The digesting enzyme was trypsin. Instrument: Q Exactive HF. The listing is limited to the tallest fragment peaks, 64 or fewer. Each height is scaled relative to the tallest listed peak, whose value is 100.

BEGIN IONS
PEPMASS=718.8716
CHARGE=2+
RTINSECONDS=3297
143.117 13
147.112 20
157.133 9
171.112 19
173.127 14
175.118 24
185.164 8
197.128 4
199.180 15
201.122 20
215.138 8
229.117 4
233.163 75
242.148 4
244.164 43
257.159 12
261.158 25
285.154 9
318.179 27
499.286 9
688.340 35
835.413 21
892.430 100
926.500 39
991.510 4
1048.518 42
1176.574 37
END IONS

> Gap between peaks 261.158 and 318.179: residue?
The match is glycine (G): gap 57.021, residue mass 57.021.

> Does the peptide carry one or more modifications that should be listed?
Yes, report carbamidomethylation on C12.

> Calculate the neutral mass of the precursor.
Using (m/z − 1.00728) × 2, the mass is 1435.729 Da.

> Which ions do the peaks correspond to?
147.112 is y_1+ | 244.164 is y_2+ | 688.340 is y_7+ | 835.413 is y_8+ | 892.430 is y_9+ | 1048.518 is y_11+ | 1176.574 is y_13+ | 261.158 is b_2+ | 318.179 is b_3+ | 233.163 is a_2+ | 143.117 is int(LG-CO) | 171.112 is int(LG) | 242.148 is int(LGA) | 285.154 is int(GAGV)

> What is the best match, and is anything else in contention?
1. FLGAGVGFGGGC[Carbamidomethyl]LPK (confidence 99%)

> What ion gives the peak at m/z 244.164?
The signal at m/z 244.164 is annotated y_2+: the last 2 residues (PK), charge 1+.

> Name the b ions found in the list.
b2 and b3.

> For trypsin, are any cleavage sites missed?
It has none.